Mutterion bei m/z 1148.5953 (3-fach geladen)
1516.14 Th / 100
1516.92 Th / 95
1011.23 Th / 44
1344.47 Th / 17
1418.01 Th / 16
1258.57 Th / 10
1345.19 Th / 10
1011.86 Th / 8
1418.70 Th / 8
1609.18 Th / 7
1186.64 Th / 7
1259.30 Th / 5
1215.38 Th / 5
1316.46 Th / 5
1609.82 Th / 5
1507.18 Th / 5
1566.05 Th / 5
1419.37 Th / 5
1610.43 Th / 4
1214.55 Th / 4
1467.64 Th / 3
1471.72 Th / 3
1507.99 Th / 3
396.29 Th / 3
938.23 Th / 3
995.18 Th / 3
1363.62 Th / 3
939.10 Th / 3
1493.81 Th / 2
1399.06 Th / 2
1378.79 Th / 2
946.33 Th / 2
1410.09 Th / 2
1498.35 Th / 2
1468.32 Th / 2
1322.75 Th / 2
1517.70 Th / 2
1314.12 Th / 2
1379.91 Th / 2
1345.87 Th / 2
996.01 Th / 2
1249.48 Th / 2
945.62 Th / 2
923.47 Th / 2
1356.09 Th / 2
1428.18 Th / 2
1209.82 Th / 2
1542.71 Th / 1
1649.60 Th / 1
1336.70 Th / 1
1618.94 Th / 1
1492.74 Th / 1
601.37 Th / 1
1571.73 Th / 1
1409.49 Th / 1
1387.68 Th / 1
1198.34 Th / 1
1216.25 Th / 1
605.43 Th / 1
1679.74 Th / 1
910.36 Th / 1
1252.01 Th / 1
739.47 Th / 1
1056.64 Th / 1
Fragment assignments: 1471.72: y13, 995.18: y18^2, 1214.55: y23^2, 1258.57: y24^2 +S, 1344.47: y26^2 +GD, 1418.01: y27^2 +F, 1516.14: y29^2 +PV, 1011.23: y29^3, 1609.18: y31^2 +SV, 396.29: b4-H2O
Assignment: VQSVPVFGDSGPVGELGAEFFDNSHVQLLSLAK - high
Error: +6.7 ppm | Bond coverage: 8 of 32 | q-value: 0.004 | Protein's organism: Bdellovibrio bacteriovorus | Measured neutral mass: 3442.764 Da | Order taken from the database: V1-Q2, S3-V4, P5-V6, G8-D9, G11-E15, L16-F20, F21-K33

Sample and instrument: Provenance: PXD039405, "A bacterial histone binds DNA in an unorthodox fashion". Sample conditions: organism: Bdellovibrio bacteriovorus; material: cells; extract: sucrose gradient top fraction (soluble cytosolic proteins); method: LTQ Orbitrap Velos, CID, 120 min stepped gradient. Cleaved with trypsin. Method used for fragmentation: CID. Fragment tolerance: 0.5 m/z.